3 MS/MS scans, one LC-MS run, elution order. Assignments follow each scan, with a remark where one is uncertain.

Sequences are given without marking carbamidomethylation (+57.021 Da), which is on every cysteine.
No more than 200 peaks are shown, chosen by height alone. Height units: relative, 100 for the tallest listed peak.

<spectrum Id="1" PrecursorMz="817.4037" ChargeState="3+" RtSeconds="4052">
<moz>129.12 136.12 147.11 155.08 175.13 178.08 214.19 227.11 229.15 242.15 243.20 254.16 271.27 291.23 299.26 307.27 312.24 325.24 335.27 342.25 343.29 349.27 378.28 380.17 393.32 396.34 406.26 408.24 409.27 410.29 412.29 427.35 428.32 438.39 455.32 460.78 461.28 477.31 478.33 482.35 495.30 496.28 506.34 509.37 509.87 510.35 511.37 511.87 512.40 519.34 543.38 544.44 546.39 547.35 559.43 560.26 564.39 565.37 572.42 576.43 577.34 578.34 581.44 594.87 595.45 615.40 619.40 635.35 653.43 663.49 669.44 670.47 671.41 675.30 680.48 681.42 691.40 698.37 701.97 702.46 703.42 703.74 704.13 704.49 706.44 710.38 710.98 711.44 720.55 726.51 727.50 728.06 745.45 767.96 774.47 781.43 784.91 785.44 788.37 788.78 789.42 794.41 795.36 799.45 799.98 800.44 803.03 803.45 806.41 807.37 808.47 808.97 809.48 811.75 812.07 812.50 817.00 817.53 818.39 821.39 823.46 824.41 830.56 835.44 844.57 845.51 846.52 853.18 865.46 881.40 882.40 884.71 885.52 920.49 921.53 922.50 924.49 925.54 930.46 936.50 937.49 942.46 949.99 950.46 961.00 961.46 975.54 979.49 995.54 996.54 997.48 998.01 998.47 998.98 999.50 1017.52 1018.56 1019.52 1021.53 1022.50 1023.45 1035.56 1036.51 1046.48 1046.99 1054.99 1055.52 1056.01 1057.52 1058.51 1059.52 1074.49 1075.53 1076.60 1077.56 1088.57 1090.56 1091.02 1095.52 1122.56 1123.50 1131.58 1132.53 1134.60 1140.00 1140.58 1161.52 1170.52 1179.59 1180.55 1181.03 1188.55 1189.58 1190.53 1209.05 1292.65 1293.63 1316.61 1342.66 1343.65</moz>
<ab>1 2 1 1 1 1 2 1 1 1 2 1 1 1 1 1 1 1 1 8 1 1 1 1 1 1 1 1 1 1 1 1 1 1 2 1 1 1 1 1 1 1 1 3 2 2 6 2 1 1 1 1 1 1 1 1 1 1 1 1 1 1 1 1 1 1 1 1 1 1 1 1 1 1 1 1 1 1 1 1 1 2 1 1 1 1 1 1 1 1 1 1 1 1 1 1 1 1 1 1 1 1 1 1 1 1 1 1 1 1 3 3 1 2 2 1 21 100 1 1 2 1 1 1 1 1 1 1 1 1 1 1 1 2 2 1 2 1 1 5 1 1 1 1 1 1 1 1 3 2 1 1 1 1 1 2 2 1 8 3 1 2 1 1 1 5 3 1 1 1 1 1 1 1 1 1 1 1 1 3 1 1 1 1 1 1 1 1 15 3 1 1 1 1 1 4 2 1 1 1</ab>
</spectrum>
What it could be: {"K[+43.0058]VAPQNDSFGTQLPPMHQQQR": "20%", "[+43.0058]-KVAPQNDSFGTQLPPMHQQQR": "5%"}
Precursor neutral mass: 2449.189 Da
Matched peaks (first sequence): {"136.12": "b2^2", "175.13": "y1", "243.20": "a2", "271.27": "b2", "342.25": "b3", "455.32": "y11^3", "511.37": "y8^2", "701.97": "y12-H2O^2", "706.44": "b13-H2O^2", "811.75": "precursor-H2O^3", "924.49": "y7", "925.54": "y7 isotope", "1021.53": "y8", "1022.50": "y8 isotope", "1054.99": "y18^2", "1090.56": "y19^2", "1134.60": "y9", "1188.55": "b11", "1189.58": "b11 isotope", "1316.61": "b12"}

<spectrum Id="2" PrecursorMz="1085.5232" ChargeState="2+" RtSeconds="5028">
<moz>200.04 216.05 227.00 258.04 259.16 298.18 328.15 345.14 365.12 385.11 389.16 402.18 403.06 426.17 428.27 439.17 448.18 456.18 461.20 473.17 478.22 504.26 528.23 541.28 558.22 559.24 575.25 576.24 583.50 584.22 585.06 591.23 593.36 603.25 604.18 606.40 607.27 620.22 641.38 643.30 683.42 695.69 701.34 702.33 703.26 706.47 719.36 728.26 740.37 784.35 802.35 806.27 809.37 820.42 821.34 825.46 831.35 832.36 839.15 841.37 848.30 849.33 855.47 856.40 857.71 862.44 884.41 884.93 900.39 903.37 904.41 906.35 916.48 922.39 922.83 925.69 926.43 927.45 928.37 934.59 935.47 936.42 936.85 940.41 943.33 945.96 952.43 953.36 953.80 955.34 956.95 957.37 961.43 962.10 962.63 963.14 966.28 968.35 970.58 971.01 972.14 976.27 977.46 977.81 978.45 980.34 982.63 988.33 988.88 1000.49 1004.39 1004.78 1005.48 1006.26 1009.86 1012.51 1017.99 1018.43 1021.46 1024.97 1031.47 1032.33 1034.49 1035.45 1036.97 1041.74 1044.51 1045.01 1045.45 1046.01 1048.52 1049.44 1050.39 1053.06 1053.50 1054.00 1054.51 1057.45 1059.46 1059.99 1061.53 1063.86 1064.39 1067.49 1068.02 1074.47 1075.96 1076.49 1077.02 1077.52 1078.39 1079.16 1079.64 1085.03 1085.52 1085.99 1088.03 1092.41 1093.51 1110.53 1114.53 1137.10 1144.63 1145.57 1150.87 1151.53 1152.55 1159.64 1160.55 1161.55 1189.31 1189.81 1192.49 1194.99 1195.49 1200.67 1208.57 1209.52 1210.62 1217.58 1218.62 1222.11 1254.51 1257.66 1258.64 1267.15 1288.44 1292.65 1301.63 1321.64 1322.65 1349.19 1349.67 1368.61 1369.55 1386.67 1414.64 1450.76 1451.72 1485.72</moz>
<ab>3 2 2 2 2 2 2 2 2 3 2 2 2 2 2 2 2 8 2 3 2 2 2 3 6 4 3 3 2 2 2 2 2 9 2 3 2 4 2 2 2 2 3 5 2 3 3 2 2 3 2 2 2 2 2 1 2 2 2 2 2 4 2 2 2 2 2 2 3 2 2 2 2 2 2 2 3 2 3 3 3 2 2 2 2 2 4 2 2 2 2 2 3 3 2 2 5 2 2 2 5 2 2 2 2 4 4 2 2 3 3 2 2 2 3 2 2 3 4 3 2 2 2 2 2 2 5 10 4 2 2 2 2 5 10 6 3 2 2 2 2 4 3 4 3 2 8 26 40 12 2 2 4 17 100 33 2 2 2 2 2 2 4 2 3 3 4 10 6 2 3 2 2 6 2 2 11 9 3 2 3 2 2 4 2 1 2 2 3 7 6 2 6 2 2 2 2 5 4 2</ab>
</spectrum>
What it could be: {"QSGEAFVELGSEDDVKM[+15.9949]ALK picked at isotope +1": "99%"}
Bond coverage: 11 of 19 | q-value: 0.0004 | Precursor neutral mass: 2169.032 Da (M+1 peak)
Matched peaks: {"216.05": "b2", "385.11": "b4-NH3", "402.18": "b4", "456.18": "b5-NH3", "473.17": "b5", "478.22": "y4", "576.24": "y10^2", "603.25": "b6-NH3", "604.18": "b6-NH3 isotope", "606.40": "y5", "620.22": "b6", "701.34": "b7-H2O", "702.33": "b7-NH3", "703.26": "b7-NH3 isotope", "719.36": "b7", "831.35": "b8-NH3", "848.30": "b8", "961.43": "b9", "1000.49": "b10-H2O", "1018.43": "b10", "1076.49": "precursor-H2O^2", "1151.53": "y10", "1208.57": "y11", "1209.52": "y11 isotope", "1217.58": "b12-NH3", "1321.64": "y12", "1322.65": "y12 isotope", "1349.67": "b13", "1450.76": "y13", "1451.72": "y13 isotope"}

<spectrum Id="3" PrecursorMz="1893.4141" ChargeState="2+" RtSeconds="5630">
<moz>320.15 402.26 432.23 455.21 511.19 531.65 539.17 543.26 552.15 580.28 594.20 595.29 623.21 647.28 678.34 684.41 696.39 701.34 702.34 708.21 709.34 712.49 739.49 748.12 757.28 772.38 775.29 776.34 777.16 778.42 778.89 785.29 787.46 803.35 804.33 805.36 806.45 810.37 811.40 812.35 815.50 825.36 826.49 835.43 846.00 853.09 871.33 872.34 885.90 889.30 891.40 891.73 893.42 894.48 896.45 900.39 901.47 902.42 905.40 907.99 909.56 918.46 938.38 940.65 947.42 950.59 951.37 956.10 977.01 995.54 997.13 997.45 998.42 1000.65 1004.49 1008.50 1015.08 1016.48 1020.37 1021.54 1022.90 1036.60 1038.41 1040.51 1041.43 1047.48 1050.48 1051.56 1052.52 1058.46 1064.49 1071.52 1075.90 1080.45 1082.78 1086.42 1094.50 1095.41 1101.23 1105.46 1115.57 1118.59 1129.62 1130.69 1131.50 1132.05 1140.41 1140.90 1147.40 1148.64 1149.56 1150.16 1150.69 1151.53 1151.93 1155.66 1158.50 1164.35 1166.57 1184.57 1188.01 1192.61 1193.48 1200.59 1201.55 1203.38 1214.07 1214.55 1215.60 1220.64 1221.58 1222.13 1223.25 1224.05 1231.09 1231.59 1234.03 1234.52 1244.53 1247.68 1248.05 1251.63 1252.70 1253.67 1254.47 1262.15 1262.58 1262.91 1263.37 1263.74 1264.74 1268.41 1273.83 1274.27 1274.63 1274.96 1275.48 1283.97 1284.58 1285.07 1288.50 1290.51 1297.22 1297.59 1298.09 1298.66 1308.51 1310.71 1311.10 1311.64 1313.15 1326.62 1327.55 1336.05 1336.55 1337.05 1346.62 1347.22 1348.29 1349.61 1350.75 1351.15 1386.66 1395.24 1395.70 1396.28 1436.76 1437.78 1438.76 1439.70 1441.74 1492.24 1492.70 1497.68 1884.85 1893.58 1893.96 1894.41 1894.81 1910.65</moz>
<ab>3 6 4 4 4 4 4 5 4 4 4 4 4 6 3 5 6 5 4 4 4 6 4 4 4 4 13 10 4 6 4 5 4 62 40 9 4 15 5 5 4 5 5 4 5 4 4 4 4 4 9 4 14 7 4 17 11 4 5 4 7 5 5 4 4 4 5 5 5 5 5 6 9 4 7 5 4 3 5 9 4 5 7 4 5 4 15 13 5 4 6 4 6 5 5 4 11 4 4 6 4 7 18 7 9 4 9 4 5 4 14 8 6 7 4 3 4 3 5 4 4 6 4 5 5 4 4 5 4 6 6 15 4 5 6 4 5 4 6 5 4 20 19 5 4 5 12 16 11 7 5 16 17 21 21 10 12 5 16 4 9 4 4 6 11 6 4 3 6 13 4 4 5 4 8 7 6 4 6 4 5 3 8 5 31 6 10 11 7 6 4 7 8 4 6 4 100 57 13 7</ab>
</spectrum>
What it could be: {"YGPQYGHPPPPPPPPEYGPHADSPVLMVYGLDQSK picked at isotope +1": "90%"}
Bond coverage: 12 of 34 | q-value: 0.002 | Precursor neutral mass: 3784.814 Da (M+1 peak)
Matched peaks: {"647.28": "y6", "775.29": "a7", "785.29": "b7-H2O", "803.35": "b7", "804.33": "b7 isotope", "810.37": "y7", "811.40": "y7 isotope", "891.40": "y8-H2O", "900.39": "b8", "901.47": "b8 isotope", "909.56": "y8", "997.45": "b9", "1040.51": "y9", "1094.50": "b10", "1095.41": "b10 isotope", "1288.50": "b12", "1297.59": "y24^2", "1349.61": "y12", "1436.76": "y13"}

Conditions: Sample: Homo sapiens. The digestion used trypsin. Fragment spectra were generated by HCD and measured on Orbitrap Fusion Lumos. Fragments were measured at unit resolution, so match them within 0.5 m/z.